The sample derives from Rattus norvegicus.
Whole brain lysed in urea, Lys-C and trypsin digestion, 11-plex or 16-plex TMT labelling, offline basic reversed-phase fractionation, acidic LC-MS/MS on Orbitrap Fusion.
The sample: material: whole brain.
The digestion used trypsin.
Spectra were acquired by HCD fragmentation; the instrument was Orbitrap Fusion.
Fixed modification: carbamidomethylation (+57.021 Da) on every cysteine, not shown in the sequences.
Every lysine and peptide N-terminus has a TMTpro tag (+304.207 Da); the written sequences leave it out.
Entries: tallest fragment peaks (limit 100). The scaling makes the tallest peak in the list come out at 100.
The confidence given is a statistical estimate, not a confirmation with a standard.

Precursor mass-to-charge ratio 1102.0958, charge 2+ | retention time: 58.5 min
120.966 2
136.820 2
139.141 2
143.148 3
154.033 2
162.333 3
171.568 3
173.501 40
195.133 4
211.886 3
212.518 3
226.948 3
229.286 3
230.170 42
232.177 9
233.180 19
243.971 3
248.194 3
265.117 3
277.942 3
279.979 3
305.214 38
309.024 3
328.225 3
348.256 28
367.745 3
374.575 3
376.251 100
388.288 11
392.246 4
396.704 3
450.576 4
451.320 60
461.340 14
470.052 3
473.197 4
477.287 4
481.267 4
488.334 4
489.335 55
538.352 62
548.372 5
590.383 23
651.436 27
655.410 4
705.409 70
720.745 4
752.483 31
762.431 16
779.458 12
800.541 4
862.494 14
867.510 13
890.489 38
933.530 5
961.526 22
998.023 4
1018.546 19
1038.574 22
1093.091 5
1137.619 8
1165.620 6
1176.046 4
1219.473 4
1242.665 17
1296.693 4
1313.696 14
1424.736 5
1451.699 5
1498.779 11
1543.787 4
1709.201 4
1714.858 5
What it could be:
1. AITDGQAGFGNDTLSK 0.99
PTMs: only the fixed ones
Molecular formula: C83[13C]14H157N21[15N]4O32
Theoretical neutral mass: 2202.1778 Da
Explained intensity: 74%
Cleavages seen: 14 of 15
Source protein: YTH domain-containing family protein (Ythdf3, A6IH99)
Protein positions: 168-183
Taxon: Rattus norvegicus
Fragment matches:
cleaved tag 305.214
a1 348.256
b1 376.251
y1 451.320
a2 461.340
b2 489.335
y2 538.352
b3 590.383
y3 651.436
b4 705.409
y4 752.483
b5 762.431
a6 862.494
y5 867.510
b6 890.489
a7 933.530
b7 961.526
b8 1018.546
y7 1038.574
prec-H2O++ 1093.091
a9 1137.619
b9 1165.620
y9 1242.665
y10 1313.696
y11-NH3 1424.736
b12 1451.699
y12 1498.779
y14 1714.858